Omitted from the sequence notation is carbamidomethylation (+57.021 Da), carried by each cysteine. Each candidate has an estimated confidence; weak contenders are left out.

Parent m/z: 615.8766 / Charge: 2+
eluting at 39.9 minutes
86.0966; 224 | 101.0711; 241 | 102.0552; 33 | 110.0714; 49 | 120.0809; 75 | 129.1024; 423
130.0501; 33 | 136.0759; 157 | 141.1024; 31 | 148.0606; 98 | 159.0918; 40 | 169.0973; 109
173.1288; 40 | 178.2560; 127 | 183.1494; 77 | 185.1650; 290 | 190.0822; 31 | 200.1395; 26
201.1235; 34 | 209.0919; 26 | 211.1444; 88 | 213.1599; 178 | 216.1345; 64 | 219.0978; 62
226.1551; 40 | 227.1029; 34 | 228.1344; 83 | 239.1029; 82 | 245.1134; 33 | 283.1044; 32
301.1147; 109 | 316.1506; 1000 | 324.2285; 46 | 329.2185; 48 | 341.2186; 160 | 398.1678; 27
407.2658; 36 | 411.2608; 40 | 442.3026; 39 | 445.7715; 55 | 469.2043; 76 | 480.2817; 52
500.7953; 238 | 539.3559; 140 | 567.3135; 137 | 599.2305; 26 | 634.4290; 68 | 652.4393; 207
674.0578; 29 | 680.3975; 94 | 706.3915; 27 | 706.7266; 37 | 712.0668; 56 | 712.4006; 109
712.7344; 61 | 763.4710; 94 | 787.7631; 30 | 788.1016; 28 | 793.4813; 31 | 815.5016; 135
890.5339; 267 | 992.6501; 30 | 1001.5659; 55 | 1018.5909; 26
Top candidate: IVQPIISKLYG (high)
Modifications: none
Elemental formula: C59H99N13O15
Theoretical neutral mass: 1229.7384 Da
Source protein: Endoplasmic reticulum chaperone BiP (HSPA5, P11021)
Location: 626-636
Species: Homo sapiens
Fragment matches: imm. L/I at 86.0966, imm. Q at 101.0711, imm. Y at 136.0759, a2 at 185.1650, b2 at 213.1599, y2 at 239.1029, int PII at 324.2285, int ISK at 329.2185, b3 at 341.2186, int PIIS at 411.2608, int IISK at 442.3026, y8^2 at 445.7715, y4 at 480.2817, y9-H2O^2 at 500.7953, int PIISK at 539.3559, y5 at 567.3135, int PIISKL at 652.4393, y6 at 680.3975, y7 at 793.4813, y8 at 890.5339, b9 at 992.6501, y9-NH3 at 1001.5659, y9 at 1018.5909

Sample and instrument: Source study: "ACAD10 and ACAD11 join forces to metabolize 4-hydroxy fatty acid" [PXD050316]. Source organism: Homo sapiens. The sample: material: cell lysate affinity pull-down; extract: anti-HA pull-down. The sample was digested using Glu-C. The spectra come from Orbitrap Fusion Lumos, and fragmentation was by HCD.